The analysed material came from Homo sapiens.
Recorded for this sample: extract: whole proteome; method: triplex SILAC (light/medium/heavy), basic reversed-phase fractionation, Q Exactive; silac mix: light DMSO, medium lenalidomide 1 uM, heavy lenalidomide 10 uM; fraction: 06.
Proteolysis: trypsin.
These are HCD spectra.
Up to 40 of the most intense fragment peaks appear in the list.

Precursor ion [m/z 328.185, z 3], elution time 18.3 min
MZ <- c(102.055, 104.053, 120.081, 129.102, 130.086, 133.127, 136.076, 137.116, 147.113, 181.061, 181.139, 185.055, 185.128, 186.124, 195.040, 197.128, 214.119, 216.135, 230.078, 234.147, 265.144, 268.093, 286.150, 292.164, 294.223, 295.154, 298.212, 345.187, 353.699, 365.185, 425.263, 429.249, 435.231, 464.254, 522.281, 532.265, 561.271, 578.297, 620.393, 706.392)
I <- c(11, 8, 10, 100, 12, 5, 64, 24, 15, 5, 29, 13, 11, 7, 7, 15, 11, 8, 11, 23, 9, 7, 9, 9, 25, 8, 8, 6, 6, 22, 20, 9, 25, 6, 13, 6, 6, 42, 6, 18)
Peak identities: 147.113 -> y1 | 234.147 -> y2 | 365.185 -> y3 | 464.254 -> y4 | 578.297 -> y5 | 706.392 -> y6 | 353.699 -> y6^2 | 435.231 -> y7^2 | 129.102 -> y1-H2O | 130.086 -> y1-NH3 | 216.135 -> y2-H2O | 561.271 -> y5-NH3 | 345.187 -> y6-NH3^2 | 186.124 -> int. NV-CO | 214.119 -> int. NV | 292.164 -> int. YK | 104.053 -> immonium M | 136.076 -> immonium Y
Assignment: IYKNVMSK (confidence 99%)
Elemental formula: C44H75N11O12S
Backbone bonds with an ion: 7 of 7
Protein match: Long-chain-fatty-acid--CoA ligase 4 (ACSL4, O60488)
Neutral mass: 981.533 Da
Order not fixed by the main ion series: none